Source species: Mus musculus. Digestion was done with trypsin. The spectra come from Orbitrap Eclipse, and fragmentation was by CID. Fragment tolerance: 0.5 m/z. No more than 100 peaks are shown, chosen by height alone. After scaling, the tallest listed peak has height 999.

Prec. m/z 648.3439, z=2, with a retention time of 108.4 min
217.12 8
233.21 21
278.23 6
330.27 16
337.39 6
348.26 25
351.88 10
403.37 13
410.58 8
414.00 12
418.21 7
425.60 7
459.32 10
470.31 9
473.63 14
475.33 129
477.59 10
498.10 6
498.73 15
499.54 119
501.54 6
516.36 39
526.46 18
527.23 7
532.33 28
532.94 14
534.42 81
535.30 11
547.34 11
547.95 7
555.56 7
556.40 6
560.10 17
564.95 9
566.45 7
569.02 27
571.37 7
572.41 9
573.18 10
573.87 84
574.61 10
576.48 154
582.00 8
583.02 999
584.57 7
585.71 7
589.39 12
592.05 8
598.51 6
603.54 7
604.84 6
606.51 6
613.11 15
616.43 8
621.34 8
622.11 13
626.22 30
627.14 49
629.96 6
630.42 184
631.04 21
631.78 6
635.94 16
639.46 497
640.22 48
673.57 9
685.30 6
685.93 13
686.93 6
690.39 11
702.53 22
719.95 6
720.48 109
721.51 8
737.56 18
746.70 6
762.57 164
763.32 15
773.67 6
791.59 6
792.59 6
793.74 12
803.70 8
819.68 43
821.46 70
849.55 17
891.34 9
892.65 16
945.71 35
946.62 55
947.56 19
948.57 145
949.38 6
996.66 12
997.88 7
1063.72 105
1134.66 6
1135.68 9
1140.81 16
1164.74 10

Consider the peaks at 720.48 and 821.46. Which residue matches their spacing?
Between the peaks lies a gap of 100.98, matching threonine (T), for which the residue mass is 101.05.

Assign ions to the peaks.
233.21 = y2 +TL; 348.26 = y3 +D; 534.42 = y5 +GE; 720.48 = y6 +W; 821.46 = y7 +T; 475.33 = b2 +(tmtpro)-GI; 576.48 = b3 +T; 762.57 = b4 +W; 819.68 = b5 +G; 948.57 = b6 +E; 1063.72 = b7 +D; 516.36 = y5-H2O; 702.53 = y6-H2O; 639.46 = prec-H2O++; 535.30 = y5 13C; 721.51 = y6 13C; 949.38 = b6 13C

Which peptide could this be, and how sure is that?
(tmtpro)-GITWGEDTL - 99%

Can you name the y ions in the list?
y2, y3, y5, y6 and y7.

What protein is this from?
Cytochrome c, somatic (Cycs, P62897), residues 57 to 65.

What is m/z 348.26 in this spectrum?
What appears at m/z 348.26 is y3, namely the last 3 residues (DTL), charge 1+.